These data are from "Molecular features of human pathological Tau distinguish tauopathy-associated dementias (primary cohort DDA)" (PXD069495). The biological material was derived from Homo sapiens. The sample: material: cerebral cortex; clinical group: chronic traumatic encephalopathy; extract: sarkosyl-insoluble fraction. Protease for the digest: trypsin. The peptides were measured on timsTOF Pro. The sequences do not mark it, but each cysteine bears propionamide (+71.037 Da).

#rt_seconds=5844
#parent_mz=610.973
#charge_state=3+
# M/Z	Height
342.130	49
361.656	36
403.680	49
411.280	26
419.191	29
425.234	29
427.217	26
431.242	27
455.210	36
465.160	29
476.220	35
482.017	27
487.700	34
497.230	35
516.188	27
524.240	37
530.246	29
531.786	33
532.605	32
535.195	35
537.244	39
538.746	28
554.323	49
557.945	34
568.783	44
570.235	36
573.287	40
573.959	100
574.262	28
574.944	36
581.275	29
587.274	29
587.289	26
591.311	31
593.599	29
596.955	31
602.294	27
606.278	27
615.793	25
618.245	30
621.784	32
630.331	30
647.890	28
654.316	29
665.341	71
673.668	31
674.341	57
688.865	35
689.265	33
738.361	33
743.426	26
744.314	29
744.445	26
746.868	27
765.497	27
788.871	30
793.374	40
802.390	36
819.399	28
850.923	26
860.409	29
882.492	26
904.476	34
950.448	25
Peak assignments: no ion series assigned
Peptide call: no reliable match